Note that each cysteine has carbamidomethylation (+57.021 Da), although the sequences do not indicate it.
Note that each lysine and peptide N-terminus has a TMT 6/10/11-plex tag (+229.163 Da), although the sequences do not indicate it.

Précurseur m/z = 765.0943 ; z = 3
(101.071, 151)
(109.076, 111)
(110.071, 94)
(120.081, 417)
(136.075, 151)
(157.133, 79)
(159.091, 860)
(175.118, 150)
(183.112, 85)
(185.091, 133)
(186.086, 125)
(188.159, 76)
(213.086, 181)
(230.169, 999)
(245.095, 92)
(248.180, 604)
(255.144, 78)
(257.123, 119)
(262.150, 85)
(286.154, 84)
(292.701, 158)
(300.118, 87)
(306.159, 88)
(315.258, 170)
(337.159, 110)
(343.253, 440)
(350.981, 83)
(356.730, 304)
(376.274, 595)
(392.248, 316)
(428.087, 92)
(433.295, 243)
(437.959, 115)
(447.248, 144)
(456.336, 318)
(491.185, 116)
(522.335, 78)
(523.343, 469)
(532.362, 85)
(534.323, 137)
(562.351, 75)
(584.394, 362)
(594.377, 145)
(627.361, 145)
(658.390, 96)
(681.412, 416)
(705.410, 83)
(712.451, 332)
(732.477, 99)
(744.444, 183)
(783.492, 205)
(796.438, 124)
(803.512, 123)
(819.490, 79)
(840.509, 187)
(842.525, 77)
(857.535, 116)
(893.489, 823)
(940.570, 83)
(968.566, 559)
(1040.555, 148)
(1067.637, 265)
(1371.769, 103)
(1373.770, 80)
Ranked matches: {"IIQQAGQVWFPDSAFK": "confident, 99%"}
Modified residues: only the fixed ones | Precursor error: -2.7 ppm | Intensity explained: 65% | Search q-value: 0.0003
Fragment annotation:
  376.274 y(1)
  523.343 y(2)
  594.377 y(3)
  681.412 y(4)
  796.438 y(5)
  893.489 y(6)
  447.248 y(6) 2+
  1040.555 y(7)
  343.253 b(1)
  456.336 b(2)
  584.394 b(3)
  712.451 b(4)
  783.492 b(5)
  840.509 b(6)
  968.566 b(7)
  1067.637 b(8)
  315.258 a(1)
  940.570 a(7)
  185.091 int PD-CO
  186.086 int GQ
  213.086 int PD
  257.123 int QQ
  286.154 int VW
  300.118 int PDS
  101.071 imm. Q
  120.081 imm. F
  159.091 imm. W
  230.169 cleaved tag

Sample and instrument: The sample material stems from Mus musculus. The sample: material: CD4+ T cell blasts; extract: streptavidin affinity purification; mixed: p110δ-AviTag vs control pull-down, unstimulated vs TCR-stimulated. Proteolysis was carried out with trypsin. Instrument used: Q Exactive Plus. Fragmentation used: HCD.